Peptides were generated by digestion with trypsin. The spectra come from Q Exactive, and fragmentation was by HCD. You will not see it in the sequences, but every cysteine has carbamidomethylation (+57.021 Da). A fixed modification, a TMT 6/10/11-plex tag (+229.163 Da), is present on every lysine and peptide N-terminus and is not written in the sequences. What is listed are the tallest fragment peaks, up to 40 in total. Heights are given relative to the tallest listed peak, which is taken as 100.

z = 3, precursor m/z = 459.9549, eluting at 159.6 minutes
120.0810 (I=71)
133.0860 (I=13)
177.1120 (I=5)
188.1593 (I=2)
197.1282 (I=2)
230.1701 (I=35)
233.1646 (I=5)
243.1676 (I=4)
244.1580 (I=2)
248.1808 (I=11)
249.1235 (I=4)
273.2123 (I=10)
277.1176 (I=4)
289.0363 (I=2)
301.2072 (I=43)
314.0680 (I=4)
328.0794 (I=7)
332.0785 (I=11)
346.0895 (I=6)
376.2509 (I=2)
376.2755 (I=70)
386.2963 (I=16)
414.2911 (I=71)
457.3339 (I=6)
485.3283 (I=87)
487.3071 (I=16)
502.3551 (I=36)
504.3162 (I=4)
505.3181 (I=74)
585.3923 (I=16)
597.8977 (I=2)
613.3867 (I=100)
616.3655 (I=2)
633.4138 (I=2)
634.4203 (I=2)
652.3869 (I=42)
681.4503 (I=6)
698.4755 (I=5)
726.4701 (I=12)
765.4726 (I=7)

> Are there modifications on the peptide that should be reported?
No reportable modification.

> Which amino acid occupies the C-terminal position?
That is lysine (K).

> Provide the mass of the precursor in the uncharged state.
In daltons, 1376.843, from (m/z − 1.00728) × 3.

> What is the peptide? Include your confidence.
AIAQLFEK
How sure: 0.99
Alternative assignments: -

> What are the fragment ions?
120.08 [Imm-F], 230.17 [intact tag], 244.16 [y2-18^2], 249.12 [internal FE-28], 273.21 [a1], 277.12 [internal FE], 301.21 [b1], 376.28 [y1], 386.30 [a2], 414.29 [b2], 457.33 [a3], 485.33 [b3], 487.31 [y2-18], 505.32 [y2], 585.39 [a4], 613.39 [b4], 652.39 [y3], 698.48 [a5], 726.47 [b5], 765.47 [y4]

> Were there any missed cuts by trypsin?
There are none.

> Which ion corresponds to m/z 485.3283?
The signal at m/z 485.3283 is annotated b3: the first 3 residues (AIA), charge 1+.